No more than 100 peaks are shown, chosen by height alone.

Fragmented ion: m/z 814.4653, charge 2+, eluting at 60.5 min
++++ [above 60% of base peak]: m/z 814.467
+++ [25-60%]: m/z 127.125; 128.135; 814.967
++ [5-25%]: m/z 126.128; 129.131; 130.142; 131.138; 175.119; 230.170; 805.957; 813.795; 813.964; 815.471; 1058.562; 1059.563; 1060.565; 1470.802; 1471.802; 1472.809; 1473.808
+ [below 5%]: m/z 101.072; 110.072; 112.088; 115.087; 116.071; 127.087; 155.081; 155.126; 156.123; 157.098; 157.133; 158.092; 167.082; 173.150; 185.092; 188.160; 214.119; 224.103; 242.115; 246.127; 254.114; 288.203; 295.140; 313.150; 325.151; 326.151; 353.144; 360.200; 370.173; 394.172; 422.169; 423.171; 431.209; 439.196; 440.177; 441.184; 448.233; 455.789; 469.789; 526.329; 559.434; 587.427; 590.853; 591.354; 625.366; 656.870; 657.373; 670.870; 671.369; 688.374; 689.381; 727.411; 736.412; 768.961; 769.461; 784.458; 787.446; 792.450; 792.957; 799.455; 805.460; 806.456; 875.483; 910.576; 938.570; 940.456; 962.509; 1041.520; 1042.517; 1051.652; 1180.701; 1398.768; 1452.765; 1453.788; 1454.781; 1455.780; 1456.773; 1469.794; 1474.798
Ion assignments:
mz,ion
175.12,y1
288.20,y2
448.23,y3
940.46,y7
1041.52,y8
587.43,b1
938.57,b4
469.79,b4(2+)
1051.65,b5
526.33,b5(2+)
1180.70,b6
590.85,b6(2+)
670.87,b7(2+)
727.41,b8(2+)
158.09,y1-17
431.21,y3-17
559.43,a1
910.58,a4
805.46,prec-18(2+)
805.96,prec-17(2+)
814.47,prec(2+)
112.09,imm. R-17
230.17,intact tag
126.13,reporter ion
127.13,reporter ion
128.14,reporter ion
129.13,reporter ion
130.14,reporter ion
131.14,reporter ion
591.35,b6(2+) 13C
671.37,b7(2+) 13C
806.46,prec-17(2+) 13C
814.97,prec(2+) 13C
815.47,prec(2+) 13C2
1042.52,y8 13C
Putative peptide: (+229.16)-K(+229.16)TSYLEC(+57.02)IR, probability 99%
Modifications: a TMT 6/10/11-plex tag on the N-terminus, a TMT 6/10/11-plex tag on K1 and carbamidomethylation on C7 | Chemical formula: C66[13C]8H124N16[15N]2O20S | Theoretical neutral mass: 1626.9169 Da | Share of listed intensity explained: 69% | Bond coverage: 7 of 8 | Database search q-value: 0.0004 | Organism: Felis catus | Measured neutral mass: 1626.916 Da | Residues the ladder does not order: S3-Y4

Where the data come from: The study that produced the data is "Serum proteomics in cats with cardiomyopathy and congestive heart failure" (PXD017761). Sample: Felis catus. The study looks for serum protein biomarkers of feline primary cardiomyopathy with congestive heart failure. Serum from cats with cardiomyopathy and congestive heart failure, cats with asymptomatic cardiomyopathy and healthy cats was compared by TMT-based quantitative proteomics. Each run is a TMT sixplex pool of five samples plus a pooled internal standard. The sample: material: serum. Protease: trypsin. MS instrument: Q Exactive.